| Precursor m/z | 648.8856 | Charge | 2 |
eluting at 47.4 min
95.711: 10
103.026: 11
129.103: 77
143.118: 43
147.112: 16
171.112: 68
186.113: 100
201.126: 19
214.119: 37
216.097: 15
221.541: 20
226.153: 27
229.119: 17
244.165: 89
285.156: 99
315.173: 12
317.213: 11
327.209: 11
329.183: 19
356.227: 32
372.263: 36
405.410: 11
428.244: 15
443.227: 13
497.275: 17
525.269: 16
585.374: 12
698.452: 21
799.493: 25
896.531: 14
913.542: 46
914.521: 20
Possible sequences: {"VANVNTINVKPK": "near certain"}
Modifications: none
Chemical formula: C57H101N17O17
Calculated mass: 1295.7561 Da
Explained intensity: 66%
Bonds covered: 9 of 11
Protein's organism: Streptococcus pneumoniae
Residues the ladder does not order: V1-A2, N8-V9
Peak assignments: y1 at 147.112 | y2 at 244.165 | y3 at 372.263 | y5 at 585.374 | y6 at 698.452 | y7 at 799.493 | y8 at 913.542 | b2 at 171.112 | b3 at 285.156 | y1-H2O at 129.103 | y2-H2O at 226.153 | y8-NH3 at 896.531 | a2 at 143.118 | int. NV at 214.119 | int. NT at 216.097 | int. NTI at 329.183

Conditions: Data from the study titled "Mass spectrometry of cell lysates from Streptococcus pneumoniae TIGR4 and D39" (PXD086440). Species in the dataset: Streptococcus pneumoniae TIGR4 and Streptococcus pneumoniae D39. Sample details: strain: TIGR4; genotype: wild type; material: cell lysate; extract: size-exclusion fractions 4-5, >10 kDa, SDS-PAGE band. The digesting enzyme was trypsin. The measurements were made on Q Exactive HF.